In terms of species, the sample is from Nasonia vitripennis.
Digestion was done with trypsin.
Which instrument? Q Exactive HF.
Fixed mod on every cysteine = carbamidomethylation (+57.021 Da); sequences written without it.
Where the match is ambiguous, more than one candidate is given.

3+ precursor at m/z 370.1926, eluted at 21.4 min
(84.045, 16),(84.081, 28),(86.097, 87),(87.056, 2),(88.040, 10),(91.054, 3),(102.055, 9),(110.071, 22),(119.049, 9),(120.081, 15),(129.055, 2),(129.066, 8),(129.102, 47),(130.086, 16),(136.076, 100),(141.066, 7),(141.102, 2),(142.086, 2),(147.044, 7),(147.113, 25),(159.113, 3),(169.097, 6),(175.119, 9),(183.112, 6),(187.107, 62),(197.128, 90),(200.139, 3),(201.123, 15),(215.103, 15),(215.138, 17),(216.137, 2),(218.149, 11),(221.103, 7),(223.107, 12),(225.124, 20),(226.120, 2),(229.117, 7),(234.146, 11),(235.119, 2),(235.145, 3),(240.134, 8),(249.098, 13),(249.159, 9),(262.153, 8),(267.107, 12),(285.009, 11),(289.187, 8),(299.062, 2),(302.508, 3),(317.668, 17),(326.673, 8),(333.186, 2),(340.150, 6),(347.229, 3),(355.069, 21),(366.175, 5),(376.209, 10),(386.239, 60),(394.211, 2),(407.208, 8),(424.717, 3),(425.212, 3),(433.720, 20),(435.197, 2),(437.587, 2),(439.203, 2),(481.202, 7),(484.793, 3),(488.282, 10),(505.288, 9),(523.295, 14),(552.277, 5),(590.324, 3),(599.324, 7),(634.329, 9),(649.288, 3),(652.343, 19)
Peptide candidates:
1) ELDVEHPAAK | high, 99%
Mods: none
Chemical formula: C48H77N13O17
Precursor error: -0.1 ppm
Share of listed intensity explained: 50%
Bonds covered: 8 of 9
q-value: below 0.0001
Stretches of unproven order: E1-L2
Fragment assignments: 84.045 = E-H2O immonium | 84.081 = K-NH3 immonium | 86.097 = L/I immonium | 88.040 = D immonium | 102.055 = a1 | 110.071 = H immonium | 129.102 = y1-H2O | 130.086 = y1-NH3 | 147.113 = y1 | 200.139 = y2-H2O | 201.123 = y2-NH3 | 215.138 = a2 | 218.149 = y2 | 225.124 = b2-H2O | 240.134 = int. PAA | 262.153 = y5^2 | 289.187 = y3 | 317.668 = y6-H2O^2 | 326.673 = y6^2 | 340.150 = b3-H2O | 366.175 = int. VEH | 376.209 = y7^2 | 386.239 = y4 | 424.717 = y8-H2O^2 | 425.212 = y8-NH3^2 | 433.720 = y8^2 | 435.197 = int. EHPA | 481.202 = int. DVEH | 523.295 = y5 | 634.329 = y6-H2O | 652.343 = y6